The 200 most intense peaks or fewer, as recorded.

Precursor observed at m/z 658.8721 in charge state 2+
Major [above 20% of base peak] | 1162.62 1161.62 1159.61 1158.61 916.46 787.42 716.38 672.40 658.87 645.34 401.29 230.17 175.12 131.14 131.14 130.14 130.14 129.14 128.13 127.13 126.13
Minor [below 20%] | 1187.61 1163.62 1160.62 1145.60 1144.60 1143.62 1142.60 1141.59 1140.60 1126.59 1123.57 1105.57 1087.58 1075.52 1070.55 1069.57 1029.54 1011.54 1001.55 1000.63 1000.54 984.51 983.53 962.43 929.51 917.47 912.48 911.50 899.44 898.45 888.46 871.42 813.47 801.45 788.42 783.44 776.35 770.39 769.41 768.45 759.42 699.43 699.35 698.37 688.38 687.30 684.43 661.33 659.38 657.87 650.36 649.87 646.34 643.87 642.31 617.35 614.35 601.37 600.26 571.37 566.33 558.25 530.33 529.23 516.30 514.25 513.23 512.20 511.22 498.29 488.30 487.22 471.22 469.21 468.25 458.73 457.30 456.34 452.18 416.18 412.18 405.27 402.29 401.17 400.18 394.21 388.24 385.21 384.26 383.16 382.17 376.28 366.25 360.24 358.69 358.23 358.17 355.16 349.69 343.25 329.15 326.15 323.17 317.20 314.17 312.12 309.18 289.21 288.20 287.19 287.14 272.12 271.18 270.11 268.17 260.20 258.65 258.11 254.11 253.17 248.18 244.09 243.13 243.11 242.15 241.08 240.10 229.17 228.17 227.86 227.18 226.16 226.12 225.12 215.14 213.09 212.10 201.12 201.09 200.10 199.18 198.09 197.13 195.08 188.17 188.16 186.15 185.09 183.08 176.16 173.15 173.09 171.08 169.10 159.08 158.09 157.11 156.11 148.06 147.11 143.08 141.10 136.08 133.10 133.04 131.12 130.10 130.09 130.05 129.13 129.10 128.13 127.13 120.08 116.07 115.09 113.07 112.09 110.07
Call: [TMT6plex]-SAQEAAELLR
Estimated confidence: high, 99%
Mods: a TMT 6/10/11-plex tag on the N-terminus
Mass error: -0.2 ppm
Intensity explained: 73%
Cleavages seen: 9 of 9
Measured neutral mass: 1315.730 Da
Fragment annotation: 112.09 R-NH3 immonium, 115.09 int AA-CO, 126.13 tag reporter, 127.13 tag reporter, 127.13 tag reporter, 128.13 tag reporter, 128.13 tag reporter, 129.13 tag reporter, 129.14 tag reporter, 130.14 tag reporter, 130.14 tag reporter, 131.14 tag reporter, 131.14 tag reporter, 143.08 int AA, 157.11 y1-H2O, 158.09 y1-NH3, 173.09 int EA-CO, 175.12 y1, 183.08 int EA-H2O, 199.18 int LL-CO, 200.10 int AQ, 201.09 int EA, 215.14 int EL-CO, 225.12 int EL-H2O, 227.18 int LL, 230.17 cleaved tag, 240.10 int QE-H2O, 243.13 int EL, 254.11 int EAA-H2O, 258.11 int QE, 271.18 y2-NH3, 272.12 int EAA, 288.20 y2, 289.21 a1, 314.17 int AEL, 317.20 b1, 329.15 int AQE, 360.24 a2, 384.26 y3-NH3, 385.21 int AAEL, 388.24 b2, 400.18 int AQEA, 401.17 int EAAE, 401.29 y3, 402.29 y3 isotope, 488.30 a3, 498.29 b3-H2O, 516.30 b3, 530.33 y4, 601.37 y5, 617.35 a4, 645.34 b4, 646.34 b4 isotope, 649.87 precursor-H2O++, 650.36 precursor-NH3++, 658.87 precursor++, 659.38 precursor++ isotope, 672.40 y6, 688.38 a5, 698.37 b5-H2O, 699.35 b5-NH3, 716.38 b5, 759.42 a6, 769.41 b6-H2O, 770.39 b6-NH3, 783.44 y7-H2O, 787.42 b6, 788.42 b6 isotope, 801.45 y7, 888.46 a7, 898.45 b7-H2O, 899.44 b7-NH3, 911.50 y8-H2O, 912.48 y8-NH3, 916.46 b7, 917.47 b7 isotope, 929.51 y8, 1000.54 y9, 1001.55 a8, 1011.54 b8-H2O, 1029.54 b8

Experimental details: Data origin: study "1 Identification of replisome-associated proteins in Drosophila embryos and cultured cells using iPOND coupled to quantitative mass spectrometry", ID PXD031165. The material is from Drosophila melanogaster. Enzymatic digestion was performed using trypsin. Fragmented using HCD.